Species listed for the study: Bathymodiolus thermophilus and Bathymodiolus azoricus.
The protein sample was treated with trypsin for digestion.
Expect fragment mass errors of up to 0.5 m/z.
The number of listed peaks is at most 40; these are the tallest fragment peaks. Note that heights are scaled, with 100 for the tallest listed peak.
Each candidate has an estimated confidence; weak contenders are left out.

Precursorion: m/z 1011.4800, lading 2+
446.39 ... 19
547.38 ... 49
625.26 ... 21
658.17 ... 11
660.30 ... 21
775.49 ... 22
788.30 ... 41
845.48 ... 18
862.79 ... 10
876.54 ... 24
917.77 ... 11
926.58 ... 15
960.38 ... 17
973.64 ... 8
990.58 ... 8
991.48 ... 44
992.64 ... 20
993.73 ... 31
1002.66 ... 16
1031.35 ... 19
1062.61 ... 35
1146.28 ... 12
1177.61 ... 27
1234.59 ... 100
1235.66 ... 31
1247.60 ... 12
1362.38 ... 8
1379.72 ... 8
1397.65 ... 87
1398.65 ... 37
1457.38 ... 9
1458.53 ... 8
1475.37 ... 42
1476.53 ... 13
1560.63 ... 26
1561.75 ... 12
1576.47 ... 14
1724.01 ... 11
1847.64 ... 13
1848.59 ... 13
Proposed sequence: GIQYYYGDADTDITSALR (high)
Monoisotopic mass: 2020.9378 Da; Mass error: +3.8 ppm; Explained intensity: 92%; Bonds covered: 14 of 17; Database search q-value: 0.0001; Order taken from the database: G1-I2, S15-L17
Fragment matches: y4 (446.39), y5 (547.38), y6 (660.30), y7 (775.49), y8 (876.54), y9 (991.48), y10 (1062.61), y11 (1177.61), y12 (1234.59), y13 (1397.65), y14 (1560.63), y15 (1724.01), y15++ (862.79), y16++ (926.58), b5 (625.26), b6 (788.30), b7 (845.48), b8 (960.38), b9 (1031.35), b10 (1146.28), b11 (1247.60), b12 (1362.38), b13 (1475.37), b14 (1576.47), b17 (1847.64), y9-H2O (973.64), y13-H2O (1379.72), precursor-H2O++ (1002.66), y9 iso1 (992.64), y12 iso1 (1235.66), y13 iso1 (1398.65), b13 iso1 (1476.53), y14 iso1 (1561.75), b17 iso1 (1848.59)